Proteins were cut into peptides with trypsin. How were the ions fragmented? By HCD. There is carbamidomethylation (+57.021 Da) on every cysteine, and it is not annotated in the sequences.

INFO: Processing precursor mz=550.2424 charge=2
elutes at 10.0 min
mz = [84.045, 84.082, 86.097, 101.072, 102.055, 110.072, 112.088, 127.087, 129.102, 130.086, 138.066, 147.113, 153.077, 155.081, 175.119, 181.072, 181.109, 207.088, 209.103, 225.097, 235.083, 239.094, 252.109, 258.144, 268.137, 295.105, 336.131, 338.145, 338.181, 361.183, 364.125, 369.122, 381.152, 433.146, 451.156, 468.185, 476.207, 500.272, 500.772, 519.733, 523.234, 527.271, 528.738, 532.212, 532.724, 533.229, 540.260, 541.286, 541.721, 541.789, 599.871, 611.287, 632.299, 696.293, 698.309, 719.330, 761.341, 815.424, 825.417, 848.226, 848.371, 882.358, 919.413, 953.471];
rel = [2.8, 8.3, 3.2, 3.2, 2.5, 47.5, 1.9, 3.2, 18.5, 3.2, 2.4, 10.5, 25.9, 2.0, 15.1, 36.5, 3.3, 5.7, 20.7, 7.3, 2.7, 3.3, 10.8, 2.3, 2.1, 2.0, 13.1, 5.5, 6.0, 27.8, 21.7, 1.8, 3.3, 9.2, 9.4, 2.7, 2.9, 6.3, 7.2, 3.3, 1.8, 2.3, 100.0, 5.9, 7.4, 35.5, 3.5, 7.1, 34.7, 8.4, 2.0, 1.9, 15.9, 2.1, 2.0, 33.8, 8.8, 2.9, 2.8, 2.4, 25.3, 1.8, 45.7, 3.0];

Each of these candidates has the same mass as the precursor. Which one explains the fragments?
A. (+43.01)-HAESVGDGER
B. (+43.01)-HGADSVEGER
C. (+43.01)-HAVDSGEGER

A, i.e. (+43.01)-HAESVGDGER. Matched b and y fragment ions: 12 for A, 4 for B and 6 for C.

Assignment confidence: 0.99
Ions assigned: 110.072 is H immonium; 919.413 is y_9; 181.072 is b_1; 533.229 is y_5; 541.721 is p-NH3²⁺; 719.330 is y_7; 361.183 is y_3; 153.077 is a_1; 848.371 is y_8; 632.299 is y_6; 175.119 is y_1; 252.109 is b_2; 381.152 is b_3; 476.207 is y_4; 84.045 is E-H2O immonium; 468.185 is b_4; 102.055 is E immonium; 112.088 is R-NH3 immonium